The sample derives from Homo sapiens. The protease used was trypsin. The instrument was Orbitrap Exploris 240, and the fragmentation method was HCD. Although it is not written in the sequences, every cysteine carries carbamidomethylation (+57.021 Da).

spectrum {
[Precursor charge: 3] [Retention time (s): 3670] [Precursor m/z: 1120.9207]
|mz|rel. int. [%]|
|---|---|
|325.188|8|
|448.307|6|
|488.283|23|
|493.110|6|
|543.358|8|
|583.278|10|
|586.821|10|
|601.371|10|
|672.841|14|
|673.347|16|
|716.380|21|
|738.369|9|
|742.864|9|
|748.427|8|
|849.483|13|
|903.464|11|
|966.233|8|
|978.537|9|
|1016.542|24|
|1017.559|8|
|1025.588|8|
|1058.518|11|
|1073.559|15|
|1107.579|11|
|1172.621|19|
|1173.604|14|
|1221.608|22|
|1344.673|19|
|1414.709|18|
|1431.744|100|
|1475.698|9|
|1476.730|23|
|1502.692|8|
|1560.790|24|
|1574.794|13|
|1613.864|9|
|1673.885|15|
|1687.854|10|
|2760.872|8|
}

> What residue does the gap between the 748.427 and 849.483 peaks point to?
The gap is 101.056, which matches threonine (T), residue mass 101.048.

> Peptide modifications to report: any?
Modifications to report: none.

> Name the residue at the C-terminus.
Lysine, i.e. K.

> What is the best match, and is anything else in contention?
KTSLLDNMIGVGDMVLLEPLNEETFINNLK [0.99]

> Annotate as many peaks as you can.
325.19 is internal PLN | 488.28 is y4 | 543.36 is b5 | 586.82 is b11++ | 601.37 is y5 | 672.84 is b13++ | 673.35 is b13++ isotope | 716.38 is y12++ | 738.37 is b14++ | 748.43 is y6 | 849.48 is y7 | 903.46 is b8 | 978.54 is y8 | 1016.54 is b9 | 1073.56 is b10 | 1107.58 is y9 | 1172.62 is b11 | 1221.61 is y10 | 1344.67 is b13 | 1414.71 is y12-NH3 | 1431.74 is y12 | 1475.70 is b14 | 1560.79 is y13 | 1574.79 is b15 | 1673.89 is y14 | 1687.85 is b16

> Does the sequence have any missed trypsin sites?
Cleavage did not occur after K1; the total is 1.

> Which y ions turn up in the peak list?
y4, y5, y6, y7, y8, y9, y10, y12, y13 and y14.

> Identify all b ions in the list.
b5, b8, b9, b10, b11, b13, b14, b15 and b16.